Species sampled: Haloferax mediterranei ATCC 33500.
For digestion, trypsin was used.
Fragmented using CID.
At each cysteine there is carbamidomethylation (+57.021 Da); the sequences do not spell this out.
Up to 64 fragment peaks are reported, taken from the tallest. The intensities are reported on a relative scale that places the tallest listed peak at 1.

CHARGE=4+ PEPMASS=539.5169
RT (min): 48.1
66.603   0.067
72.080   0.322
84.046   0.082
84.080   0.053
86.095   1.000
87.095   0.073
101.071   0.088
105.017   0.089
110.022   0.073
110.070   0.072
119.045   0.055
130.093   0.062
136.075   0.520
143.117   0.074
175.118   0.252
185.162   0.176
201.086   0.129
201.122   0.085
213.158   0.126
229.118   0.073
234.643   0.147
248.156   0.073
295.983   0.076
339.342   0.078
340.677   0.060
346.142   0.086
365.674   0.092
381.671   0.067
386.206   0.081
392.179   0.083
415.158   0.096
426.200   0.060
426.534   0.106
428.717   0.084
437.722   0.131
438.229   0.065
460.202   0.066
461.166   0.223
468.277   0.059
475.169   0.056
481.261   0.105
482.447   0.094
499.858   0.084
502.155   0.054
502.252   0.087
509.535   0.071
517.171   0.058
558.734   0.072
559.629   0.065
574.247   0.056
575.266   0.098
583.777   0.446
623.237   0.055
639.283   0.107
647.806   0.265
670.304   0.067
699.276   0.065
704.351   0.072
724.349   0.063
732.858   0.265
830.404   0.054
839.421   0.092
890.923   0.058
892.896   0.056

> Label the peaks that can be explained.
72.080 [immonium V]; 84.046 [immonium E-H2O]; 86.095 [immonium L/I]; 101.071 [immonium Q]; 110.070 [immonium H]; 136.075 [immonium Y]; 175.118 [y1]; 201.086 [b2]; 201.122 [internal-DL-CO]; 213.158 [internal-LV]; 229.118 [internal-DL]; 234.643 [y3++]; 340.677 [y5++]; 346.142 [b3-H2O]; 392.179 [internal-YDL]; 428.717 [y7-H2O++]; 437.722 [y7++]; 461.166 [b4-H2O]; 468.277 [y3]; 502.252 [y8++]; 559.629 [y14+++]; 574.247 [b5-H2O]; 575.266 [y9-NH3++]; 583.777 [y9++]; 639.283 [y10-NH3++]; 647.806 [y10++]; 704.351 [y11++]; 724.349 [y12-NH3++]; 732.858 [y12++]

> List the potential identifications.
#1 EAYDLVGIQYEGHPDHRR: confident

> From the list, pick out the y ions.
y1, y3, y5, y7, y8, y9, y10, y11, y12 and y14.